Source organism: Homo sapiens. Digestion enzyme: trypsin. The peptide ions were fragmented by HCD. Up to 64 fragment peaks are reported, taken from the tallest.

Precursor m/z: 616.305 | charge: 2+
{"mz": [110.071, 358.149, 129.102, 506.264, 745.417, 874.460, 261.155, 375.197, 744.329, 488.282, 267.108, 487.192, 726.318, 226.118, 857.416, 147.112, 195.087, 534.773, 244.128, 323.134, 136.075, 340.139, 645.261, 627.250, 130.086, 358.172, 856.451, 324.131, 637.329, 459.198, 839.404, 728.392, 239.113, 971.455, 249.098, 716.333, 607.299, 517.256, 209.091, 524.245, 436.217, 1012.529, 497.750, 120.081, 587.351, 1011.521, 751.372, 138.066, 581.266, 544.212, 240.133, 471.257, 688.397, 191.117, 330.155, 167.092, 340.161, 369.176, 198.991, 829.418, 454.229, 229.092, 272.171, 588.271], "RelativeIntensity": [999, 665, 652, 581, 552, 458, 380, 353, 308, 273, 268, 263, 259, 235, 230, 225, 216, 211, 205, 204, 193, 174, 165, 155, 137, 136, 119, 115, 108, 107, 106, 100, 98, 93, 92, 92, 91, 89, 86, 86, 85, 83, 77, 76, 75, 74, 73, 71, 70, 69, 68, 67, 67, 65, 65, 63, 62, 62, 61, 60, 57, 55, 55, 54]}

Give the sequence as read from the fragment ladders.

The uncharged mass of the precursor at m/z 616.305 (2+) is 1230.595 Da.

Take water plus a proton (19.018) as the start and read the y series from the C-terminus:
y1 147.112: +128.094 = K
y2 261.155: +114.043 = N
y3 375.197: +114.042 = N
y4 488.282: +113.085 = L/I
y5 587.351: +99.069 = V
y6 688.397: +101.046 = T
y7 745.417: +57.020 = G
y8 874.460: +129.043 = E
y9 1011.521: +137.061 = H
From the final y ion to the full peptide (MH+): 220.08 = possibly G + Y (order not shown)

The b ladder begins at 1.007 (a proton) and is read from the N-terminus:
b(n) 358.149: +357.142 = an unassigned stretch
b(n) 487.192: +129.043 = E
b(n) 544.212: +57.020 = G
b(n) 645.261: +101.049 = T
b(n) 744.329: +99.068 = V
b(n) 857.416: +113.087 = L/I
b(n) 971.455: +114.039 = N
From: last b ion; to: whole peptide (MH+ - H2O); difference: 242.14 = possibly E + L/I, or K + N (order not shown)

So far the sequence reads [220.08]HEGTVLNNK, with masses in place of the unread parts. L stands for leucine or isoleucine, which have the same mass.

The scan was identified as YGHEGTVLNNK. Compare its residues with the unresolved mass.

220.08 = YG (calculated 220.085)
Its calculated mass is 1230.599 Da, and the precursor gives 1230.595.

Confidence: 0.99
Peak labels:
- imm H, 110.071
- y1-H2O, 129.102
- y1-NH3, 130.086
- imm Y, 136.075
- y1, 147.112
- GH-CO internal, 167.092
- GH internal, 195.087
- NN internal, 229.092
- HE-CO internal, 239.113
- y2-NH3, 244.128
- HE-H2O internal, 249.098
- y2, 261.155
- HE internal, 267.108
- b6 2+, 323.134
- GHE internal, 324.131
- a3, 330.155
- b3-H2O, 340.139
- b3, 358.149
- y3-NH3, 358.172
- y3, 375.197
- a4, 459.198
- y4-NH3, 471.257
- b4, 487.192
- y4, 488.282
- y9-NH3 2+, 497.750
- y9 2+, 506.264
- y10 2+, 534.773
- b5, 544.212
- y5, 587.351
- parent-H2O 2+, 607.299
- b6-H2O, 627.250
- b6, 645.261
- y6, 688.397
- a7, 716.333
- b7-H2O, 726.318
- y7-NH3, 728.392
- b7, 744.329
- y7, 745.417
- a8, 829.418
- b8-H2O, 839.404
- y8-H2O, 856.451
- b8, 857.416
- y8, 874.460
- b9, 971.455
- y9, 1011.521
- y9 isotope, 1012.529